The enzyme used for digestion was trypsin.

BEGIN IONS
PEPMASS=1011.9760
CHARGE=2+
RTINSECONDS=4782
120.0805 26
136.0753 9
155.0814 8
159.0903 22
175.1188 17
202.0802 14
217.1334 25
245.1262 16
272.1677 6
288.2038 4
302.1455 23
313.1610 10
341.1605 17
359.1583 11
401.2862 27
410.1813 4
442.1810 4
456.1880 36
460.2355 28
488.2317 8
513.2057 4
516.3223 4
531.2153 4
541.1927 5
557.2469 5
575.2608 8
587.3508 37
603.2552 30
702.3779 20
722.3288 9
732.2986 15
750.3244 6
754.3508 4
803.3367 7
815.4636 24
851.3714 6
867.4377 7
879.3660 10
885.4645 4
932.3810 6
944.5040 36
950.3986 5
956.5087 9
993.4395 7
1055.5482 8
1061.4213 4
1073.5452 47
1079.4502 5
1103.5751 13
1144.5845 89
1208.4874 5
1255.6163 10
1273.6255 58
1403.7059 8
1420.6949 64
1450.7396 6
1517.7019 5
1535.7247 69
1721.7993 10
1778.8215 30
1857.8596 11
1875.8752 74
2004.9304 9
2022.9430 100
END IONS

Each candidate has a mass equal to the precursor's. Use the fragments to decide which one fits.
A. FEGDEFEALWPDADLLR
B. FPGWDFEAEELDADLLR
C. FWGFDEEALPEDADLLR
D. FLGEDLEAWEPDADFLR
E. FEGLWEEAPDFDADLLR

Answer: B

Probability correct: 99%
Ions assigned: 2022.94: p; 1144.58: y10; 1875.88: y16; 1535.72: y13; 1420.69: y12; 1273.63: y11; 1073.55: y9; 587.35: y5; 944.50: y8; 456.19: int. PGWD; 603.26: b5; 1778.82: y15; 460.24: a4; 401.29: y3; 120.08: F immonium; 217.13: a2; 815.46: y7; 159.09: W immonium; 702.38: y6; 175.12: y1; 341.16: int. PGW; 245.13: b2; 732.30: int. PGWDFE; 1857.86: y16-H2O; 879.37: b7; 1721.80: y14; 1255.62: y11-H2O; 722.33: a6; 488.23: b4; 155.08: int. PG; 575.26: a5; 851.37: a7; 750.32: b6; 950.40: b8; 1208.49: b10; 1517.70: y13-H2O; 1079.45: b9; 288.20: y2